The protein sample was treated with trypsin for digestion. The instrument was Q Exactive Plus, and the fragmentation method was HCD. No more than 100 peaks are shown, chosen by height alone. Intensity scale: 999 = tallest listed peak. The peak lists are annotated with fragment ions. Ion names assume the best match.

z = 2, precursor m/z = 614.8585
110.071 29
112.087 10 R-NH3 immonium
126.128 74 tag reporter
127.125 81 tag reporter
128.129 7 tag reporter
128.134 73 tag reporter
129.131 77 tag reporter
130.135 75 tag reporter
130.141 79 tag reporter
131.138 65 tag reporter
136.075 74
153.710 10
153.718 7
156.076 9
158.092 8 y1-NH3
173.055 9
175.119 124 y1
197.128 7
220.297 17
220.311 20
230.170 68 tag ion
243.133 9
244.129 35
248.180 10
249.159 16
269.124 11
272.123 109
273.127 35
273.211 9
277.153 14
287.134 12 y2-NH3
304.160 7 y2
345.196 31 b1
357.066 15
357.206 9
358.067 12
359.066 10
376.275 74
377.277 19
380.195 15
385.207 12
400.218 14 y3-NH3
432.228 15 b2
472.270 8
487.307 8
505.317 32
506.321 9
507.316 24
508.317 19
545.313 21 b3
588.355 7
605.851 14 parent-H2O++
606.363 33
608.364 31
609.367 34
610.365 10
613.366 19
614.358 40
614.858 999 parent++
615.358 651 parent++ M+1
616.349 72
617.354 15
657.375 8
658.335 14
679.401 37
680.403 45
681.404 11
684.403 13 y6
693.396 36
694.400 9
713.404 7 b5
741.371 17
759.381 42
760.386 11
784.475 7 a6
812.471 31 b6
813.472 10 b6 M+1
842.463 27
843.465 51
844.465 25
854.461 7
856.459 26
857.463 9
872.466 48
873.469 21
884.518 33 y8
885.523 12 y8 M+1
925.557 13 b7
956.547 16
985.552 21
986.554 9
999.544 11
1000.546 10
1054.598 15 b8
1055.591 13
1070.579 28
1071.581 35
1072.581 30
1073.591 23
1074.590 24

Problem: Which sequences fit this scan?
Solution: [+229.1629]-DSLAPVLER
Probability: 99%

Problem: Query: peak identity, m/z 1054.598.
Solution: The peak at m/z 1054.598 is assigned to b8, which represents the first 8 residues (DSLAPVLE), charge 1+.

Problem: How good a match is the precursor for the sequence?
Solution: Calc. m/z 614.8586, error -0.1 ppm.

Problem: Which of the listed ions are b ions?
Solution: b1, b2, b3, b5, b6, b7 and b8.

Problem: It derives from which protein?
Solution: Flavodoxin family protein (E8L03_11345, A0ABX6NFV2), residues 71 to 79; number of other genes with the same peptide: 1.